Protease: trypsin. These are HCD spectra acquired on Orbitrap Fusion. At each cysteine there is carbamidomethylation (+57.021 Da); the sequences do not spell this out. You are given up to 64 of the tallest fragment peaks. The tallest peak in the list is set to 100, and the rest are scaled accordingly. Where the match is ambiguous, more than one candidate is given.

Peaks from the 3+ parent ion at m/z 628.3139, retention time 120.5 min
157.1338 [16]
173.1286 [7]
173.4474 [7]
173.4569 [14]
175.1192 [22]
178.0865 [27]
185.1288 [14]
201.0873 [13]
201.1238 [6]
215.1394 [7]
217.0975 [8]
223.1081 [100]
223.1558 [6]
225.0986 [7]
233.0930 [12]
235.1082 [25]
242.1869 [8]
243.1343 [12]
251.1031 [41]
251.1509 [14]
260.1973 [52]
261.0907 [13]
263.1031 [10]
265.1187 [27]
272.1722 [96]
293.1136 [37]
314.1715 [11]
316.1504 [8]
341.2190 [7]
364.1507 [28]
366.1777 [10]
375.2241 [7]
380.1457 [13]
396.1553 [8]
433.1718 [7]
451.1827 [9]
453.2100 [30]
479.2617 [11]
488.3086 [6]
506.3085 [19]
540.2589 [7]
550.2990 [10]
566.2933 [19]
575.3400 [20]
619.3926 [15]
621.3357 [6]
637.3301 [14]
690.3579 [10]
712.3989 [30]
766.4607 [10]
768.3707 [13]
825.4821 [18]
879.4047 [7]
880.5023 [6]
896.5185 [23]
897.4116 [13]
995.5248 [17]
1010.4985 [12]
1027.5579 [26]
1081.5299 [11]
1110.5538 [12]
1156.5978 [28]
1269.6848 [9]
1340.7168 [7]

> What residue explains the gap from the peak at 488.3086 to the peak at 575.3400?
Subtraction gives 87.0314, which matches the residue mass of serine (S) (87.0320).

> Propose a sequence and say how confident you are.
YSYEALEMALHSLDIK
Conf.: 0.99

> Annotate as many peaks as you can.
223.11: a2, 233.09: b2-H2O, 242.19: y2-H2O, 251.10: b2, 260.20: y2, 314.17: internal EAL, 316.15: internal SLD, 364.15: internal YEA, 375.22: y3, 380.15: internal SYE, 396.16: b3-H2O, 451.18: internal SYEA, 453.21: internal HSLD, 488.31: y4, 575.34: y5, 712.40: y6, 825.48: y7, 896.52: y8, 1027.56: y9, 1156.60: y10, 1269.68: y11, 1340.72: y12

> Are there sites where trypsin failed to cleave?
There are none.

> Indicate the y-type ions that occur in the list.
y2, y3, y4, y5, y6, y7, y8, y9, y10, y11 and y12.

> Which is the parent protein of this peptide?
Formate acetyltransferase (pflB, D5RDZ7), residues 493 to 508.

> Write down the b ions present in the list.
b2.